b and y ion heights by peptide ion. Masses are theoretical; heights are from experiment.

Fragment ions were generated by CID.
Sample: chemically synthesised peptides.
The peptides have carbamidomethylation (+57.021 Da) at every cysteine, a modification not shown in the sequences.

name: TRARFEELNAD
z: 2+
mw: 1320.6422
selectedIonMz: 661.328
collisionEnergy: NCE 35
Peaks
205.082 : 26 = y2
258.156 : 53 = b2
316.685 : 26 = b5^2
319.125 : 26 = y3
329.193 : 66 = b3
381.206 : 434 = b6^2
432.209 : 302 = y4
445.728 : 762 = b7^2
485.294 : 158 = b4
497.235 : 13 = y8^2
502.270 : 250 = b8^2
532.754 : 53 = y9^2
559.291 : 999 = b9^2
561.251 : 66 = y5
594.810 : 802 = b10^2
610.805 : 92 = y10^2
632.363 : 79 = b5
761.405 : 145 = b6
837.362 : 39 = y7
890.448 : 39 = b7
993.464 : 66 = y8
1003.532 : 39 = b8
1064.501 : 263 = y9

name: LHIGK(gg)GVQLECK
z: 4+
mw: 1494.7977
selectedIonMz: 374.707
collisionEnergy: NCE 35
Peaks
147.113 : 10 = y1
182.621 : 10 = b3^2
218.597 : 10 = y3^2
251.150 : 30 = b2
273.833 : 220 = b7^3
275.139 : 100 = y4^2
307.143 : 310 = y2
316.519 : 999 = b8^3
332.200 : 60 = b5^2
339.168 : 290 = y5^2
354.214 : 210 = b9^3
359.190 : 40 = y8^3
360.711 : 110 = b6^2
364.234 : 40 = b3
388.702 : 10 = y6^2
397.228 : 70 = b10^3
410.245 : 340 = b7^2
415.892 : 40 = y10^3
421.256 : 10 = b4
436.186 : 250 = y3
461.578 : 90 = y11^3
474.275 : 480 = b8^2
530.817 : 60 = b9^2
549.270 : 460 = y4
663.394 : 10 = b5
677.329 : 20 = y5

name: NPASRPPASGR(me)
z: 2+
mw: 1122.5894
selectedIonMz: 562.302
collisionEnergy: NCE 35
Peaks
189.135 : 60 = y1
212.103 : 70 = b2
283.140 : 40 = b3
299.669 : 20 = y6^2
333.188 : 10 = y3
370.172 : 70 = b4
377.720 : 40 = y7^2
404.225 : 30 = y4
421.236 : 50 = y8^2
456.754 : 90 = y9^2
468.238 : 110 = b10^2
501.278 : 40 = y5
505.281 : 140 = y10^2
526.273 : 390 = b5
598.331 : 999 = y6
791.416 : 40 = b8
841.464 : 30 = y8
878.448 : 20 = b9
935.469 : 160 = b10

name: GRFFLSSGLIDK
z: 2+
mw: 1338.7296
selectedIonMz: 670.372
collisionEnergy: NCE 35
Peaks
214.130 : 40 = b2
262.140 : 470 = y2
361.198 : 30 = b3
375.224 : 220 = y3
426.722 : 30 = b8^2
483.264 : 50 = b9^2
488.308 : 50 = y4
508.267 : 90 = b4
539.806 : 40 = b10^2
545.329 : 110 = y5
597.319 : 20 = b11^2
621.351 : 280 = b5
632.361 : 150 = y6
708.383 : 150 = b6
719.393 : 280 = y7
795.415 : 110 = b7
832.477 : 140 = y8
852.436 : 380 = b8
965.520 : 919 = b9
979.546 : 90 = y9
1078.604 : 999 = b10
1126.614 : 150 = y10
1193.631 : 769 = b11

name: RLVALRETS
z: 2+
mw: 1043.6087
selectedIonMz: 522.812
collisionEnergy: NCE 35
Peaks
207.098 : 33 = y2
270.192 : 67 = b2
355.245 : 333 = b6^2
369.261 : 133 = b3
419.767 : 433 = b7^2
440.298 : 200 = b4
444.761 : 67 = y8^2
470.290 : 999 = b8^2
492.241 : 633 = y4
553.382 : 266 = b5
605.325 : 67 = y5
676.362 : 133 = y6
775.431 : 233 = y7
888.515 : 300 = y8
939.573 : 33 = b8

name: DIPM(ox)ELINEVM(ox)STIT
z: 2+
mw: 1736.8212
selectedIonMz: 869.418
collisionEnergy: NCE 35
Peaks
421.229 : 64 = y4
473.206 : 32 = b4
568.265 : 129 = y5
602.249 : 97 = b5
667.333 : 226 = y6
715.333 : 322 = b6
796.376 : 354 = y7
828.417 : 999 = b7
910.419 : 644 = y8
942.460 : 129 = b8
1023.503 : 258 = y9
1071.503 : 290 = b9
1136.587 : 97 = y10
1170.571 : 226 = b10
1265.629 : 64 = y11
1317.606 : 97 = b11
1404.639 : 64 = b12
1505.686 : 129 = b13

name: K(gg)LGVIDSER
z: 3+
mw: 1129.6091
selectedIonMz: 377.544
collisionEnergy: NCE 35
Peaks
175.119 : 40 = y1
196.100 : 40 = y3^2
253.614 : 340 = y4^2
256.663 : 150 = b4^2
304.162 : 80 = y2
310.156 : 500 = y5^2
313.205 : 629 = b5^2
356.229 : 190 = b2
359.690 : 100 = y6^2
370.719 : 360 = b6^2
388.201 : 40 = y7^2
391.194 : 320 = y3
413.251 : 220 = b3
414.235 : 80 = b7^2
444.743 : 30 = y8^2
478.756 : 20 = b8^2
506.221 : 979 = y4
512.319 : 999 = b4
619.305 : 110 = y5
625.403 : 180 = b5
740.430 : 20 = b6

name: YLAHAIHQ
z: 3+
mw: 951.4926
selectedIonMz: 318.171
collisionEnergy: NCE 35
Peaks
147.076 : 150 = y1
234.632 : 40 = y4^2
243.129 : 70 = b4^2
277.155 : 150 = b2
278.648 : 40 = b5^2
284.135 : 20 = y2
303.161 : 200 = y5^2
338.680 : 999 = y6^2
395.222 : 629 = y7^2
397.219 : 20 = y3
403.719 : 150 = b7^2
468.257 : 90 = y4

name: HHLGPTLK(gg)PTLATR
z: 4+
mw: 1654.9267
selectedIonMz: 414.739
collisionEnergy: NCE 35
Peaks
174.106 : 40 = y3^2
175.119 : 40 = y1
181.433 : 40 = b5^3
194.608 : 60 = b3^2
215.115 : 20 = b6^3
223.119 : 290 = b4^2
230.648 : 90 = y4^2
252.810 : 10 = b7^3
271.645 : 60 = b5^2
275.125 : 190 = b2
276.167 : 240 = y2
300.847 : 20 = y7^3
322.169 : 180 = b6^2
329.698 : 509 = y6^2
333.523 : 679 = b8^3
338.542 : 20 = y8^3
347.204 : 999 = y3
365.873 : 110 = b9^3
372.224 : 50 = y9^3
378.711 : 230 = b7^2
388.209 : 160 = b3
399.556 : 649 = b10^3
404.575 : 220 = y10^3
437.251 : 559 = b11^3
445.231 : 390 = b4
450.767 : 180 = y7^2
460.288 : 450 = y4
460.930 : 230 = b12^3
494.612 : 60 = b13^3
499.780 : 519 = b8^2
507.309 : 190 = y8^2
542.283 : 20 = b5
557.833 : 120 = y9^2
561.336 : 80 = y5
598.830 : 180 = b10^2
606.359 : 170 = y10^2
634.870 : 20 = y11^2
643.331 : 50 = b6
655.372 : 70 = b11^2
658.388 : 330 = y6
756.415 : 40 = b7

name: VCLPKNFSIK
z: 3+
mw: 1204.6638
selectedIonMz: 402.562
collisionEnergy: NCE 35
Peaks
147.113 : 130 = y1
247.652 : 30 = y4^2
260.197 : 420 = y2
299.673 : 40 = b5^2
347.229 : 360 = y3
356.694 : 579 = b6^2
368.721 : 170 = y6^2
373.190 : 450 = b3
417.248 : 599 = y7^2
430.228 : 70 = b7^2
470.243 : 90 = b4
473.790 : 999 = y8^2
494.297 : 619 = y4
530.286 : 70 = b9^2
553.805 : 360 = y9^2
712.381 : 10 = b6
736.435 : 10 = y6
833.488 : 70 = y7
946.482 : 10 = b8

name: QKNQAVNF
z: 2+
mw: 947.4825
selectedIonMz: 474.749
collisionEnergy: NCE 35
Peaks
166.086 : 214 = y1
280.129 : 999 = y2
379.198 : 143 = y3
392.209 : 500 = b7^2
450.235 : 143 = y4
669.368 : 428 = b6
692.336 : 143 = y6
783.411 : 71 = b7

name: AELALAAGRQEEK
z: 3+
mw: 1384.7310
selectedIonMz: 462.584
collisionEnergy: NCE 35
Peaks
201.087 : 110 = b2
314.171 : 30 = b3
385.208 : 20 = b4
409.212 : 20 = y7^2
444.730 : 30 = y8^2
501.272 : 70 = y9^2
536.791 : 180 = y10^2
593.333 : 999 = y11^2
657.854 : 40 = y12^2

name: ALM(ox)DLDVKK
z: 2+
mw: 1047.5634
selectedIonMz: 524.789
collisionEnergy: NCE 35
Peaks
185.128 : 130 = b2
275.208 : 80 = y2
301.697 : 10 = y5^2
332.164 : 100 = b3
374.276 : 290 = y3
432.728 : 999 = y7^2
447.191 : 210 = b4
451.736 : 30 = b8^2
489.303 : 529 = y4
560.275 : 70 = b5
602.387 : 330 = y5
675.302 : 190 = b6
717.414 : 500 = y6
774.370 : 170 = b7
864.450 : 569 = y7
902.465 : 30 = b8

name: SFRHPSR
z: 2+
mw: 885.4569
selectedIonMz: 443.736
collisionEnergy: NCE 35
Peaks
175.119 : 659 = y1
235.108 : 80 = b2
248.635 : 140 = y4^2
262.151 : 80 = y2
264.638 : 20 = b4^2
313.164 : 70 = b5^2
326.686 : 90 = y5^2
356.680 : 140 = b6^2
359.204 : 709 = y3
391.209 : 739 = b3
400.220 : 160 = y6^2
496.263 : 999 = y4
528.268 : 539 = b4
625.320 : 60 = b5
652.364 : 20 = y5
712.353 : 270 = b6